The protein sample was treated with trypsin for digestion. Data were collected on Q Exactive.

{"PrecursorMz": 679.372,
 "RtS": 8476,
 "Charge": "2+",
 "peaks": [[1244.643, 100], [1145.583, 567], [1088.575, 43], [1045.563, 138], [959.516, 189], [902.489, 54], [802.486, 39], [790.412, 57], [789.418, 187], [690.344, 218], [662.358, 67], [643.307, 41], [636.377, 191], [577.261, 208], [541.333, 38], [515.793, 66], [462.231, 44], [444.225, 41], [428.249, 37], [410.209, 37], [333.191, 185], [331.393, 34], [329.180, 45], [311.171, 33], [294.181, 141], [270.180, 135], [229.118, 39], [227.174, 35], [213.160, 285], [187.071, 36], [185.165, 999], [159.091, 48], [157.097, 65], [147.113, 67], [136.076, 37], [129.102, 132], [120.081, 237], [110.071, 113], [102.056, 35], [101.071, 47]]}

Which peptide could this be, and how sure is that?
IVGEGLVIDEWK, probability 99%

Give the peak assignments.
185.165  a2
1145.583  y10
213.160  b2
690.344  y5
577.261  y4
959.516  y8
789.418  y6
333.191  y2
270.180  b3
129.102  y1-H2O
1244.643  y11
147.113  y1
157.097  internal VG
902.489  y7
159.091  W immonium
462.231  y3
1088.575  y9
444.225  y3-H2O
229.118  internal ID
187.071  internal GE
102.056  E immonium